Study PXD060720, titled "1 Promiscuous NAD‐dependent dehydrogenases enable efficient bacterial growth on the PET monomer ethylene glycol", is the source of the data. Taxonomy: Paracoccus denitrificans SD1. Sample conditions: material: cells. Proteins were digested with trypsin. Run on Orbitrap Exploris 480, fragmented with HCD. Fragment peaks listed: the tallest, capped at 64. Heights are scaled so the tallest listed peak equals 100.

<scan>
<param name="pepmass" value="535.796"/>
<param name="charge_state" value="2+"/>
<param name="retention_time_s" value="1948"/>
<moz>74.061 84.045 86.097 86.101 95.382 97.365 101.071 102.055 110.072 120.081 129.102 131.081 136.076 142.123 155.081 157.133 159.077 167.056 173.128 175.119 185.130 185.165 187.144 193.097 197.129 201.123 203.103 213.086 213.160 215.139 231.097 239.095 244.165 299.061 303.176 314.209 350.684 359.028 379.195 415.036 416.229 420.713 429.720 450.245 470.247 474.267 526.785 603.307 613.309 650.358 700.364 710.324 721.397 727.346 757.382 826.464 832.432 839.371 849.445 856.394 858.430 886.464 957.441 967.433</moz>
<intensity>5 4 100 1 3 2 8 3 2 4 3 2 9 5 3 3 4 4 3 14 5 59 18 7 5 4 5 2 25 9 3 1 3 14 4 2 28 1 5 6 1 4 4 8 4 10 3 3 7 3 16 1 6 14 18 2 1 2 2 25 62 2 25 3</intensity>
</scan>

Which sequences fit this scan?
LVTGPEGLER
Estimated probability: 0.99

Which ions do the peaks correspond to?
74.061 = Imm-T, 84.045 = Imm-E-H2O, 86.097 = Imm-L/I, 102.055 = Imm-E, 131.081 = int(TG-CO), 155.081 = int(GP), 159.077 = int(TG), 173.128 = int(VT-CO), 175.119 = y1, 185.165 = a2, 201.123 = int(VT), 213.160 = b2, 314.209 = b3, 350.684 = y6²⁺, 379.195 = y7²⁺, 420.713 = y8-H2O²⁺, 429.720 = y8²⁺, 470.247 = y9-H2O²⁺, 474.267 = y4, 526.785 = precursor-H2O²⁺, 603.307 = y5, 700.364 = y6, 757.382 = y7, 858.430 = y8
Another precursor seems to contribute: ITENYFQR, 2+, precursor 535.77. Ions: 215.139 = b2, 303.176 = y2, 450.245 = y3, 613.309 = y4, 727.346 = y5, 856.394 = y6, 957.441 = y7